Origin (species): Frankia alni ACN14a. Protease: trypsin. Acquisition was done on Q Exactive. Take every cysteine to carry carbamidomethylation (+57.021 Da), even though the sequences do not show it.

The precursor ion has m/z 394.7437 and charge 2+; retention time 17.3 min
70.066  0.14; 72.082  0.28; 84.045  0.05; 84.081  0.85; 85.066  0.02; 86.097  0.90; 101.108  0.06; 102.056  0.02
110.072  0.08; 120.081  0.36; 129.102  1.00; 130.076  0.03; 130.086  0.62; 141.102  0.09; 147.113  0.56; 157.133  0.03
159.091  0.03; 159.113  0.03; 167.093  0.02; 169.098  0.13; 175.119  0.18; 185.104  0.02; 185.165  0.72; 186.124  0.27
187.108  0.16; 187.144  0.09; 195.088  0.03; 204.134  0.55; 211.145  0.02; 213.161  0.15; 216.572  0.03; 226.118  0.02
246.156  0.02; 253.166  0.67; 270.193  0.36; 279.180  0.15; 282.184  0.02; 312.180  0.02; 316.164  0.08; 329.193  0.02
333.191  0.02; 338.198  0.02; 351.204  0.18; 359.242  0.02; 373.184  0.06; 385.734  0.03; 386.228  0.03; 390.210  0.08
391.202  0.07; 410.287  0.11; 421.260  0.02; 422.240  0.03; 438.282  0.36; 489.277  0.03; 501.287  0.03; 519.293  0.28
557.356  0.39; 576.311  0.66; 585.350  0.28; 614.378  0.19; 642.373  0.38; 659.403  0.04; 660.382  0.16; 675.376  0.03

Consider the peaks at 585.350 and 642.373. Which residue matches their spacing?
They sit 57.023 apart, and that matches glycine (G) (residue mass 57.021).

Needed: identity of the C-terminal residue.
K (lysine).

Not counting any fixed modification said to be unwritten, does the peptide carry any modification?
No.

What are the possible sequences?
LRPAFGK (99%)

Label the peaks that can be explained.
y1+ = 147.113 | y2+ = 204.134 | y3+ = 351.204 | y4+ = 422.240 | y5+ = 519.293 | y6++ = 338.198 | b2+ = 270.193 | b4+ = 438.282 | b5+ = 585.350 | b6+ = 642.373 | y1-H2O+ = 129.102 | y1-NH3+ = 130.086 | y2-H2O+ = 186.124 | y2-NH3+ = 187.108 | y3-H2O+ = 333.191 | b2-NH3+ = 253.166 | b4-NH3+ = 421.260 | a4+ = 410.287 | a5+ = 557.356 | a6+ = 614.378 | precursor-H2O++ = 385.734 | precursor-NH3++ = 386.228 | internal PA-CO = 141.102 | internal PA = 169.098 | internal PAF = 316.164 | imm(P) = 70.066 | imm(K-NH3) = 84.081 | imm(L/I) = 86.097 | imm(K) = 101.108 | imm(F) = 120.081
Likely also present: LVSVSQR, 2+, precursor 394.73. Ions: y1+ = 175.119 | b2+ = 213.161 | y3+ = 390.210 | y4+ = 489.277 | y5+ = 576.311 | y6+ = 675.376